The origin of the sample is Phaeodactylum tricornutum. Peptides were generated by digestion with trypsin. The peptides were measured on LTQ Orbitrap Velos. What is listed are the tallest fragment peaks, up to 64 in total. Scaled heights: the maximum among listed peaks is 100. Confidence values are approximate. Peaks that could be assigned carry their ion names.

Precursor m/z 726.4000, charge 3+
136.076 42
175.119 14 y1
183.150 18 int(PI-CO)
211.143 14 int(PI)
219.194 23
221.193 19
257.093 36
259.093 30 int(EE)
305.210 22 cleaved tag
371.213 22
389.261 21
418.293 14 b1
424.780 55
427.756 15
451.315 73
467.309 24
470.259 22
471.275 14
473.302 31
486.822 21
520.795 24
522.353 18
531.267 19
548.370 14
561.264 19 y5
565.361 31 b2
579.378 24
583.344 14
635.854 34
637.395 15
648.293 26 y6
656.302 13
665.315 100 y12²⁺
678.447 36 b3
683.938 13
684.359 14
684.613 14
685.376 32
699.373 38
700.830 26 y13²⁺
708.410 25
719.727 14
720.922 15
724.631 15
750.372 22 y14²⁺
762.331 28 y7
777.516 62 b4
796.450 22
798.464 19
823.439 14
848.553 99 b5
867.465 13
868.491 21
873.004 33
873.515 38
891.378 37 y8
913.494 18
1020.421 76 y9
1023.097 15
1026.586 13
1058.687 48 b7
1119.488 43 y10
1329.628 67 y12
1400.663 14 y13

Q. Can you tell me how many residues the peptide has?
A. It contains 17 residues.

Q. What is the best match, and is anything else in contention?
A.
1) [iTRAQ8plex]-IFIVAPIVEENSGEAER - 99%

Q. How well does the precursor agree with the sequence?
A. Error in ppm: +4.6 (calculated m/z 726.3967).

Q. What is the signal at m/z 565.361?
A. At m/z 565.361: b2, corresponding to the first 2 residues (IF), charge 1+.